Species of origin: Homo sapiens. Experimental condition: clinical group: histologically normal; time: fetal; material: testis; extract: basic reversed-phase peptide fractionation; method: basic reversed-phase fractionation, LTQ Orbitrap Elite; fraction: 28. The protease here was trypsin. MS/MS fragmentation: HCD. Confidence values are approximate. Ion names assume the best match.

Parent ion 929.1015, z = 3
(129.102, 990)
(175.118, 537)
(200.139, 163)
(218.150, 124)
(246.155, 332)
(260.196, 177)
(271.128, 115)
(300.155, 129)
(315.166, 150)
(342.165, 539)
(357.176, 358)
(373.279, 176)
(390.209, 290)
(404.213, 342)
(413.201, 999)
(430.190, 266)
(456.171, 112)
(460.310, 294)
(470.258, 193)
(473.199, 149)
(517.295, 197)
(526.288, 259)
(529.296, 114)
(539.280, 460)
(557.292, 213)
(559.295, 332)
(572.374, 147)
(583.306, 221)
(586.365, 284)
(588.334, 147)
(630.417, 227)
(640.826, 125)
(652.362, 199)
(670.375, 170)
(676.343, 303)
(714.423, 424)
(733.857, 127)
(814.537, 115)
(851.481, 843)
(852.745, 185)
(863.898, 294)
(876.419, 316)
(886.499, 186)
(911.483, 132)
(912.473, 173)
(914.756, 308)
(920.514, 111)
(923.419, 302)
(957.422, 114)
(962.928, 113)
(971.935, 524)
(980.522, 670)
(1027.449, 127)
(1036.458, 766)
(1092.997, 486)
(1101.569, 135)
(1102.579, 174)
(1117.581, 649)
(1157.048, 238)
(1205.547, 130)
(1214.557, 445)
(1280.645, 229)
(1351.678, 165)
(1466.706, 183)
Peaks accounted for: 175.118 = y1; 586.365 = y5; 714.423 = y6; 851.481 = y7; 980.522 = y8; 1117.581 = y9; 559.295 = y9^2; 1280.645 = y10; 640.826 = y10^2; 1351.678 = y11; 676.343 = y11^2; 1466.706 = y12; 733.857 = y12^2; 863.898 = y14^2; 971.935 = y16^2; 1036.458 = y17^2; 1092.997 = y18^2; 1157.048 = y19^2; 1214.557 = y20^2; 852.745 = y21^3; 876.419 = y22^3; 473.199 = b4; 962.928 = y16-H2O^2; 1205.547 = y20-H2O^2; 456.171 = b4-NH3; 923.419 = precursor-NH3^3; 200.139 = internal AK; 315.166 = internal AKD
Ranking: {"[+43.0058]-DAKDKLESEMEDAYHEHQANLLR": "99%"}
Molecular formula: C116H181N35O43S | Mass error: +1.9 ppm | Share of listed intensity explained: 50% | Cleavages seen: 17 of 22 | Neutral mass: 2784.283 Da